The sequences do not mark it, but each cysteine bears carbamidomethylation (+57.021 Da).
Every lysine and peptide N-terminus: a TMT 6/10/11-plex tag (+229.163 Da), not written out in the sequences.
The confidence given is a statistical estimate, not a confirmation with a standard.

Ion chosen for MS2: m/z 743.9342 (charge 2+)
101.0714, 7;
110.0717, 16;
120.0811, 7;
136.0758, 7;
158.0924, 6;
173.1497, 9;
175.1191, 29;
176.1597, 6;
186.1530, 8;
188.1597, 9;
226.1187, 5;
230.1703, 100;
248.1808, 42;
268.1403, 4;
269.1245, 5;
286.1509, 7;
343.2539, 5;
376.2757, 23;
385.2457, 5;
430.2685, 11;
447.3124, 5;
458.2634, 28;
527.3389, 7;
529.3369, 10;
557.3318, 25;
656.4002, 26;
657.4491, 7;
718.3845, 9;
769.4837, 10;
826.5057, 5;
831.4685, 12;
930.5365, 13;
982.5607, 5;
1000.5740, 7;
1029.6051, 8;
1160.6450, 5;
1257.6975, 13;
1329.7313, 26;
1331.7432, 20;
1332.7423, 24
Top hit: PMVVLGSSALQR [99%]
Modifications: only the fixed ones | Formula: C62[13C]4H116N17[15N]O18S | Calculated monoisotopic mass: 1485.8540 Da | Error: -0.1 ppm | Explained intensity: 56% | Protein: NADH-ubiquinone oxidoreductase 75 kDa subunit, mitochondrial (Ndufs1, Q91VD9) | Precursor neutral mass: 1485.854 Da | Order not shown by the fragments: A9-Q11
Fragment matches: 175.1191 [y1] | 718.3845 [y7] | 831.4685 [y8] | 930.5365 [y9] | 1029.6051 [y10] | 1160.6450 [y11] | 458.2634 [b2] | 557.3318 [b3] | 656.4002 [b4] | 769.4837 [b5] | 826.5057 [b6] | 1000.5740 [b8] | 158.0924 [y1-NH3] | 286.1509 [y2-NH3] | 982.5607 [b8-H2O] | 430.2685 [a2] | 529.3369 [a3] | 101.0714 [imm(Q)] | 230.1703 [cleaved tag]

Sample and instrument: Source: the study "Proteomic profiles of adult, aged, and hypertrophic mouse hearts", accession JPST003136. This one is from Mus musculus. Left ventricles homogenized and sonicated, trypsin digested, TMT 10-plex labelled, high-pH reversed-phase fractionated; nanoLC on Easy-nLC, 120 min gradient, Q-Exactive HF DDA top 15. Conditions of this sample: strain: C57BL/6J; material: heart left ventricle. Protease used: trypsin. Dissociation method: HCD.